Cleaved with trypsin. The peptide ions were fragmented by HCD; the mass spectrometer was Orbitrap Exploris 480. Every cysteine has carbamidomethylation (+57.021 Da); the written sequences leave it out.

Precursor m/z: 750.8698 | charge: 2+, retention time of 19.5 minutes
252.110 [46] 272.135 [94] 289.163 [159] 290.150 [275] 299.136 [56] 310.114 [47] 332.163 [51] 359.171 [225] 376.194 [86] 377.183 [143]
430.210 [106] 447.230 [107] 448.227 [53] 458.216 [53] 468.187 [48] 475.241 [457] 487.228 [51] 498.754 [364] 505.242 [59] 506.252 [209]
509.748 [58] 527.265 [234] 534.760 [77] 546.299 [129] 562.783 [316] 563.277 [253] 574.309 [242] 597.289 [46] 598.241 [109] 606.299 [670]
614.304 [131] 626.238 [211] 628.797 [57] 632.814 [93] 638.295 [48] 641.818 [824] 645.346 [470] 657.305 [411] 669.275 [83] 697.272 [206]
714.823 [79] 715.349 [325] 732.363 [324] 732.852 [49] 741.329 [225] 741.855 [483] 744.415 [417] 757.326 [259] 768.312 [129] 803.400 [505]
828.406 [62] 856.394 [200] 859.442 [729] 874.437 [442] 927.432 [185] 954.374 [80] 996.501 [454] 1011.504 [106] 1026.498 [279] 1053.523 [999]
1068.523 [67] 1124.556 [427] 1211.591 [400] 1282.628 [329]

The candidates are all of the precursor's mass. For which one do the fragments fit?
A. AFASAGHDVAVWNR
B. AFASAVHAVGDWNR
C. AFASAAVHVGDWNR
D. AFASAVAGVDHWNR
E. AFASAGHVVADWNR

A

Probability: 0.99
Fragment ions:
y2 289.163
b3 290.150
internal-GHD 310.114
b4-H2O 359.171
b4 377.183
b5-H2O 430.210
y3-NH3 458.216
y3 475.241
b6-H2O 487.228
y8^2 498.754
b6 505.242
y9^2 527.265
y10^2 562.783
y4 574.309
y11-H2O^2 597.289
y11^2 606.299
y12-H2O^2 632.814
y12^2 641.818
y5 645.346
y13^2 715.349
y6 744.415
b8 757.326
b9 856.394
y7 859.442
b10 927.432
y8 996.501
b11 1026.498
y9 1053.523
y10 1124.556
y11 1211.591
y12 1282.628